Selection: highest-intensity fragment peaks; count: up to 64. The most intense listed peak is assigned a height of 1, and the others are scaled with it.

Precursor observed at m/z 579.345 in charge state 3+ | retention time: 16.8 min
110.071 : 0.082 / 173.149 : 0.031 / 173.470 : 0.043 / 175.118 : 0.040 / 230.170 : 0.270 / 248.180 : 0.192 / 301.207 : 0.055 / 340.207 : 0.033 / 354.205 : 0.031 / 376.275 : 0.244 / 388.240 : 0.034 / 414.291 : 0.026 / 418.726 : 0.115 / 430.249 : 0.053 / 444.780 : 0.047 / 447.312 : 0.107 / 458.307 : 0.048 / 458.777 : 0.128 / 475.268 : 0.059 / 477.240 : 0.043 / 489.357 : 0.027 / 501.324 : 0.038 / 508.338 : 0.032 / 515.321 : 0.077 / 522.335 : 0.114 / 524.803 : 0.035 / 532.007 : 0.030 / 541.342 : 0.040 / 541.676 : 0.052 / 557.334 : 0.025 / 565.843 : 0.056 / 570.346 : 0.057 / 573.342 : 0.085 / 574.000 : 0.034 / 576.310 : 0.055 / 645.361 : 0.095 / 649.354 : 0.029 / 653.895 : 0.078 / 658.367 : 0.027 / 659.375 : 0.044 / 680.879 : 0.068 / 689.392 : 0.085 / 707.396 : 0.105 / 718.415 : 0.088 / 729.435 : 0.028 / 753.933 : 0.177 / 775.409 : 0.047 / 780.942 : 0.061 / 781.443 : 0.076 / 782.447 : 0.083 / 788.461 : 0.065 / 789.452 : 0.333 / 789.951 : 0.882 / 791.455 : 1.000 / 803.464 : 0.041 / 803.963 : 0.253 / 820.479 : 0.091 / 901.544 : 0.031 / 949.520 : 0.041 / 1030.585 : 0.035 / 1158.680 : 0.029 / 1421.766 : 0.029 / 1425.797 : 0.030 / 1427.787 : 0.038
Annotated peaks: cleaved tag at 230.170, b1 at 301.207, y4++ at 354.205, y1 at 376.275, b2 at 430.249, y2 at 447.312, b4++ at 458.777, y6++ at 475.268, b5++ at 515.321, precursor-H2O+++ at 573.342, b7++ at 645.361, y7++ at 653.895, b8++ at 680.879, y4 at 707.396, y8++ at 718.415, internal EK(tmt)EL at 729.435, y5 at 820.479, y6 at 949.520, b6 at 1158.680
Top candidate: (tmt)-AEK(tmt)ELEMAK(tmt) (firm, 99%)
Calculated mass: 1735.0158 Da
Bonds covered: 8 of 8
Observed mass: 1735.013 Da

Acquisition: Source species: Thermochaetoides thermophila. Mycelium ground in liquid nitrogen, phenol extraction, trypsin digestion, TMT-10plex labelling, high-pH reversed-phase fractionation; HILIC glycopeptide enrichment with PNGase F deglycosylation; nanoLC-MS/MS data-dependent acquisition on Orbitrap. Conditions of this sample: strain: CGMCC 3.17990; material: mycelium; medium: CCM medium; time: 3 days growth; temperature: 30, 50 and 55 °C mixed in one TMT set; fraction: 14. The enzyme used for digestion was trypsin. For these measurements the instrument was Q Exactive Plus and fragmentation was done by HCD.